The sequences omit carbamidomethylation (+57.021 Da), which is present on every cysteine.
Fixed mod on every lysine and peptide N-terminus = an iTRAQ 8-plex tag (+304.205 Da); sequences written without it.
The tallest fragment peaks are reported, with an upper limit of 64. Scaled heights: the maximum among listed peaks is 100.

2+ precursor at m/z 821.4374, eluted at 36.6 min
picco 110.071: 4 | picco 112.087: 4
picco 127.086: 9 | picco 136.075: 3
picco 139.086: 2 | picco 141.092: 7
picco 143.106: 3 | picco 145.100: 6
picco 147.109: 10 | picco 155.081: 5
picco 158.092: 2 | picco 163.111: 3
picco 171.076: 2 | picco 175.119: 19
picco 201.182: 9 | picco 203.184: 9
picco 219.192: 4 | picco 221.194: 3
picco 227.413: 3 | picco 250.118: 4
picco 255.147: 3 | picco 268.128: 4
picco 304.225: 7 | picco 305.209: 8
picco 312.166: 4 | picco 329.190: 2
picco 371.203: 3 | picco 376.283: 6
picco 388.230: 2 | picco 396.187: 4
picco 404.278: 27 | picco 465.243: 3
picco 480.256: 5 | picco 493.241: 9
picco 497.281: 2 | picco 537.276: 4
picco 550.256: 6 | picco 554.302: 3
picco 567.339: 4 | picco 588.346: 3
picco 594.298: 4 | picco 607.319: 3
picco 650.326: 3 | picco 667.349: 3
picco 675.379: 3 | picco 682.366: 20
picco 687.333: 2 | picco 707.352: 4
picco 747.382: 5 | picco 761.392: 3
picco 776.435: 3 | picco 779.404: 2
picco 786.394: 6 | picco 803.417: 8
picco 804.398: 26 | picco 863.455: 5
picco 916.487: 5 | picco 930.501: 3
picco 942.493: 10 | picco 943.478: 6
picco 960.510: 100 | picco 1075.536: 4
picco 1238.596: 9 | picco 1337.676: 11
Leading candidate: VYDPSTSSLNVR - 0.99
Modified residues: only the fixed ones | Formula: C64[13C]7H116N19[15N]O24 | Mass error: -4.5 ppm | Explained intensity: 50% | Bonds covered: 9 of 11 | Precursor neutral mass: 1640.860 Da | Residues whose order the peaks leave open: S8-L9, N10-V11
Interpreted peaks: {"175.12": "y1", "388.23": "y3", "588.35": "y5", "675.38": "y6", "776.44": "y7", "863.46": "y8", "960.51": "y9", "1075.54": "y10", "1238.60": "y11", "404.28": "b1", "567.34": "b2", "682.37": "b3", "158.09": "y1-NH3", "371.20": "y3-NH3", "329.19": "y6-H2O++", "942.49": "y9-H2O", "943.48": "y9-NH3", "376.28": "a1", "112.09": "immonium R-NH3", "136.08": "immonium Y"}

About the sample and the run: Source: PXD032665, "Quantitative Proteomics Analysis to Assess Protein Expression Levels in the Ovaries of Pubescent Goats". Source organism: Capra hircus. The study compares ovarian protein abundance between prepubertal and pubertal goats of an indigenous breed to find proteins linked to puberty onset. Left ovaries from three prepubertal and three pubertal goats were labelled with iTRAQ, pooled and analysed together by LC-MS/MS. Conditions of this sample: strain: Anhui white goat; material: ovary; itraq mix: prepubertal and pubertal ovaries. Digestion enzyme: trypsin. The measurements were made on Q Exactive HF.